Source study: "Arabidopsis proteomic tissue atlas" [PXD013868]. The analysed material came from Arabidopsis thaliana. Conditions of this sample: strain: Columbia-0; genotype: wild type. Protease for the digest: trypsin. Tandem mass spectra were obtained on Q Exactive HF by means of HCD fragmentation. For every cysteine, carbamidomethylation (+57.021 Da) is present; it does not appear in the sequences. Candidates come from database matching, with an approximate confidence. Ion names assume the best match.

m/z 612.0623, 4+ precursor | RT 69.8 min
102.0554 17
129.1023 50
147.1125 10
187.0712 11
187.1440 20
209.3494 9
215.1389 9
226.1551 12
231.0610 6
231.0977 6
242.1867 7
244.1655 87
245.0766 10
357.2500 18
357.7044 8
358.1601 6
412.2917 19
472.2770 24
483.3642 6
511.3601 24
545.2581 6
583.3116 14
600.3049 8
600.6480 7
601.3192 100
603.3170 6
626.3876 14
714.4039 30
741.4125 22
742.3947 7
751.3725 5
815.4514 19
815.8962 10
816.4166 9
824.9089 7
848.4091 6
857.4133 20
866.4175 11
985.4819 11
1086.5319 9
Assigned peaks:
147.11 → y1
244.17 → y2
357.25 → y3
472.28 → y4
601.32 → y5
714.40 → y6
357.70 → y6(2+)
815.45 → y7
242.19 → b2
412.29 → b4
511.36 → b5
626.39 → b6
741.41 → b7
985.48 → b9
1086.53 → b10
751.37 → b14(2+)
815.90 → b15(2+)
866.42 → b16(2+)
129.10 → y1-H2O
226.16 → y2-H2O
583.31 → y5-H2O
857.41 → b16-H2O(2+)
483.36 → a5
187.07 → internal-EG
187.14 → internal-TI-CO
215.14 → internal-TI
231.06 → internal-DD
231.10 → internal-TE
245.08 → internal-DE
358.16 → internal-IED
102.06 → E immonium
Best match: KLGLVDDEDTKTEGETIEDLPK 99%
Mods: none
Chemical formula: C104H173N25O42
Monoisotopic mass: 2444.2170 Da
Precursor mass error: +1.3 ppm
Bond coverage: 15 of 21
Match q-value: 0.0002
Precursor neutral mass: 2444.220 Da